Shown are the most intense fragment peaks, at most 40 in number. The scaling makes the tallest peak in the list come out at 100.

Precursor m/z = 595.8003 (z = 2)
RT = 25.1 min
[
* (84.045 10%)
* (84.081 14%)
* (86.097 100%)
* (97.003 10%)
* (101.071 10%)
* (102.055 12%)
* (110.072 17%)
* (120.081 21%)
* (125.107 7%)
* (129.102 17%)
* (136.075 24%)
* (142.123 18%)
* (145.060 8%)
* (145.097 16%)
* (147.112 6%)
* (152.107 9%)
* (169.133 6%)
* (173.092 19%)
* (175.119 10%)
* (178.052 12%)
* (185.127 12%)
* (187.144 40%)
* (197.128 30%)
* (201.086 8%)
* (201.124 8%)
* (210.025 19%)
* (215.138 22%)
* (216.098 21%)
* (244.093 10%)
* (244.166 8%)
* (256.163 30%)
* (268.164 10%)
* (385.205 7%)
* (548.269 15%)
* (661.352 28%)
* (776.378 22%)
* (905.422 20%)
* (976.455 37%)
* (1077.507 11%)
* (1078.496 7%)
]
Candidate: LTAEDLYEAR(+10)
Probability: 0.99
PTMs: a heavy SILAC label on R10 | Monoisotopic mass: 1189.5854 Da | Error: +0.5 ppm | Intensity explained: 67% | Backbone bonds with an ion: 9 of 9 | Stretches of unproven order: none
Interpreted peaks: {"L/I immonium": 86.10, "a2": 187.14, "y8": 976.46, "y2": 256.16, "b2-18": 197.13, "y5": 661.35, "Y immonium": 136.08, "y6": 776.38, "b2": 215.14, "y7": 905.42, "internal TA": 173.09, "internal TA-28": 145.10, "y4": 548.27, "y1": 185.13, "E immonium": 102.06, "y9": 1077.51, "E-18 immonium": 84.05, "b3-18": 268.16, "internal AE": 201.09, "y3": 385.21}

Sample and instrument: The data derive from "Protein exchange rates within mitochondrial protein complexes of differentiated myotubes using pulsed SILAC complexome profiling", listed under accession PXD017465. The biological source of the sample is Mus musculus. Conditions of this sample: strain: C2C12; material: differentiated myotubes, mitochondrial fraction; treatment: pulsed SILAC heavy arginine and lysine; time: 6 hours labelling. The enzyme used for digestion was trypsin. Spectra were recorded on Q Exactive using HCD fragmentation.